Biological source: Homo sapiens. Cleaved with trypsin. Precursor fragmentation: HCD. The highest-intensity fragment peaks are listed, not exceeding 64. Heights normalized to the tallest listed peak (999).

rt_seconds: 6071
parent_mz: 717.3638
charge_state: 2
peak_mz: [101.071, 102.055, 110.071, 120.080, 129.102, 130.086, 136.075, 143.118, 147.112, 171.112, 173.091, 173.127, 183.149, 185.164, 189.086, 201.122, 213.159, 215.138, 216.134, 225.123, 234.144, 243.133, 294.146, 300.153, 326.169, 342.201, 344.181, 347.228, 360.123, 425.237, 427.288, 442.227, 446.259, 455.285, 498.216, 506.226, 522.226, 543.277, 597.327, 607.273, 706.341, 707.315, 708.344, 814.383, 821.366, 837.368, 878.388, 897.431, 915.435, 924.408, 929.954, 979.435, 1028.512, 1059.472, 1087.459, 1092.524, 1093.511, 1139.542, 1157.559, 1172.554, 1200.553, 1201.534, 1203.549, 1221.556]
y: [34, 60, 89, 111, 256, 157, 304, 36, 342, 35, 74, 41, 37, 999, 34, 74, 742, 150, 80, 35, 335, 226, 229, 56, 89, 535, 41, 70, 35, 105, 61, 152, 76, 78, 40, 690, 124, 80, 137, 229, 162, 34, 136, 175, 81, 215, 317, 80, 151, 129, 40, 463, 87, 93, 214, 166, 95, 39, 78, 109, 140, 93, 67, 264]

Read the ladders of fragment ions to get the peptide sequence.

The precursor, m/z 717.3638 with charge state 2+, has neutral mass 1432.713 Da.

y ladder (C-terminus first), start = water + proton (19.018):
y1 147.112: +128.094 = K
y2 294.146: +147.034 = M(+15.99)
y4 506.226: +212.080 = perhaps D + P (order unknown)
y5 607.273: +101.047 = T
y6 706.341: +99.068 = V
y7 821.366: +115.025 = D
y8 878.388: +57.022 = G
y9 979.435: +101.047 = T
y10 1092.524: +113.089 = L/I
y11 1221.556: +129.032 = E
Mass difference, last y ion to MH+: 212.16 = perhaps L/I + V (order unknown)

b ladder as read from the N-terminus, with a proton (1.007) as the base:
b2 213.159: +212.152 = perhaps L/I + V (order unknown)
b3 342.201: +129.042 = E
b4 455.285: +113.084 = L/I

The steps fix [212.152]ELTGDVT[212.080]M(ox)K, where a mass stands for residues that they leave open. L = Leu or Ile.

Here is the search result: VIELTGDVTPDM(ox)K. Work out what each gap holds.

212.152 = VI (calculated 212.152)
212.080 = PD (calculated 212.080)
Its calculated mass is 1432.712 Da, and the precursor gives 1432.713.

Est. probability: 99%
Assignments: a2 (185.164), b2 (213.159), y4 (506.226), b3 (342.201), y9 (979.435), y1 (147.112), y8 (878.388), y11 (1221.556), y1-H2O (129.102), y2 (294.146), y5 (607.273), internal-IE (243.133), y10 (1092.524), y6 (706.341), y1-NH3 (130.086), y4-CH4SO (442.227), y9-CH4SO (915.435), internal-LT (215.138), internal-ELT-H2O (326.169), y7 (821.366), y5-CH4SO (543.277), b4 (455.285), y11-CH4SO (1157.559), internal-VT (201.122), y11-H2O (1203.549), a4 (427.288), E immonium (102.055), internal-VT-CO (173.127), internal-ELT (344.181), internal-IE-H2O (225.123), internal-PDM(ox) (360.123)